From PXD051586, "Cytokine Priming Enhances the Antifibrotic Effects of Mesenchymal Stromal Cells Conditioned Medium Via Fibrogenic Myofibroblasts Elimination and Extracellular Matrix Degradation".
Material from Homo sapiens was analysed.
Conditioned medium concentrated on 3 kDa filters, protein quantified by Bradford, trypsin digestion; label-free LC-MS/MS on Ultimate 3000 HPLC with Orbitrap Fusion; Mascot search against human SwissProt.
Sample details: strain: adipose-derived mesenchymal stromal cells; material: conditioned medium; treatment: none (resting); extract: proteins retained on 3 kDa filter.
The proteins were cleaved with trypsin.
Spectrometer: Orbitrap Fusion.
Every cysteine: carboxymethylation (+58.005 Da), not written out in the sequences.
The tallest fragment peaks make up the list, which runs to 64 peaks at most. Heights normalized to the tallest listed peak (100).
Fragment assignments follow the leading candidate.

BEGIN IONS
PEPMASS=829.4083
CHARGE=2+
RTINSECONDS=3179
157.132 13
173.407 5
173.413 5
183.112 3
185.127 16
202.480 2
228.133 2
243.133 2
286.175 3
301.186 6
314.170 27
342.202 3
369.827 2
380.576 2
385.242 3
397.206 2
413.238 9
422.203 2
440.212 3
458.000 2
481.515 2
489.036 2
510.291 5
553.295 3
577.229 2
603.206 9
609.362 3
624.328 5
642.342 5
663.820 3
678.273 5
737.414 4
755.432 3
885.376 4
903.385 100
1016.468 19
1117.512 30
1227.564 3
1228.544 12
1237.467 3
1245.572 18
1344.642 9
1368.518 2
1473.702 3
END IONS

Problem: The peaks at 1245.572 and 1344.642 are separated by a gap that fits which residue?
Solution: Peak-to-peak difference 99.070; matches valine (V), residue mass 99.068.

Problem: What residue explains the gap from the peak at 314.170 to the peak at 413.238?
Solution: A gap of 99.068 fits valine (V), residue mass 99.068.

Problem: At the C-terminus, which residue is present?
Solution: K, lysine.

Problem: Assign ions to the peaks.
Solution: 301.186 -> y3, 577.229 -> y5, 678.273 -> y6, 903.385 -> y8, 1016.468 -> y9, 1117.512 -> y10, 1245.572 -> y11, 1344.642 -> y12, 185.127 -> b2, 314.170 -> b3, 413.238 -> b4, 642.342 -> b6, 755.432 -> b7, 885.376 -> y8-H2O, 1227.564 -> y11-H2O, 1228.544 -> y11-NH3, 663.820 -> y12-H2O²⁺, 624.328 -> b6-H2O, 737.414 -> b7-H2O, 157.132 -> a2, 286.175 -> a3, 385.242 -> a4, 228.133 -> internal-VQ, 243.133 -> internal-LE, 342.202 -> internal-LEV, 603.206 -> internal-PQTCD

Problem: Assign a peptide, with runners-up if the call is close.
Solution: ALEVQTLPQTCDGPK [99%]

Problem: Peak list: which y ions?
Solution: y3, y5, y6, y8, y9, y10, y11 and y12.